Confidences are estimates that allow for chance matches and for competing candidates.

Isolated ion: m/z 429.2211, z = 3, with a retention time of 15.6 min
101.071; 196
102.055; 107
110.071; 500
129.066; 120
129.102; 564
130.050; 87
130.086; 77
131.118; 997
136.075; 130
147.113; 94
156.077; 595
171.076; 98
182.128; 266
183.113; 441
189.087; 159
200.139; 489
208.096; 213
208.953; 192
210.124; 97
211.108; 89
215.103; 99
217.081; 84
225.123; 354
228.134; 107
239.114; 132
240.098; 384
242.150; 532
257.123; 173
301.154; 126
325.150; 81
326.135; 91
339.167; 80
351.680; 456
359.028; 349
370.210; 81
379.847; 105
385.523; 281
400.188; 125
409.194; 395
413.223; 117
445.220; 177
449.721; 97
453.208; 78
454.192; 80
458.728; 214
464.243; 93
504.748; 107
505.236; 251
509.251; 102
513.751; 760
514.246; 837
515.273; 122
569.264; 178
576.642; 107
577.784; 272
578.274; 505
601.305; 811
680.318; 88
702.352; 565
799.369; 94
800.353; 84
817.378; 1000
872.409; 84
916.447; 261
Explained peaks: {"156.077": "y(1) +H", "257.123": "y(2) +T", "129.066": "y(2)^2", "413.223": "y(3) +R", "601.305": "y(5) +ST", "301.154": "y(5)^2", "702.352": "y(6) +T", "351.680": "y(6)^2", "817.378": "y(7) +D", "409.194": "y(7)^2", "916.447": "y(8) +V", "458.728": "y(8)^2", "242.150": "b(2) +LQ", "370.210": "b(3) +Q", "515.273": "b(9)^2", "239.114": "y(2)-H2O", "799.369": "y(7)-H2O", "800.353": "y(7)-NH3", "400.188": "y(7)-H2O^2", "449.721": "y(8)-H2O^2", "513.751": "y(9)-H2O^2", "514.246": "y(9)-NH3^2", "577.784": "y(10)-H2O^2", "578.274": "y(10)-NH3^2", "225.123": "b(2)-NH3", "171.076": "TS-H2O internal", "189.087": "TS internal", "200.139": "QV-CO internal", "215.103": "VD internal", "217.081": "DT internal", "228.134": "QV internal", "101.071": "imm Q", "110.071": "imm H"}
Ranked matches:
* LQQVDTSTRTH [confident]
PTMs: none
Molecular formula: C52H88N18O20
Precursor error: -0.6 ppm
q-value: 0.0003
Taxon: Homo sapiens

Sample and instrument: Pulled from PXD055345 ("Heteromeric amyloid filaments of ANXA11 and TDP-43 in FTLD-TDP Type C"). Species: Homo sapiens. Proteins were cut into peptides with chymotrypsin. The spectra come from Q Exactive Plus, and fragmentation was by HCD.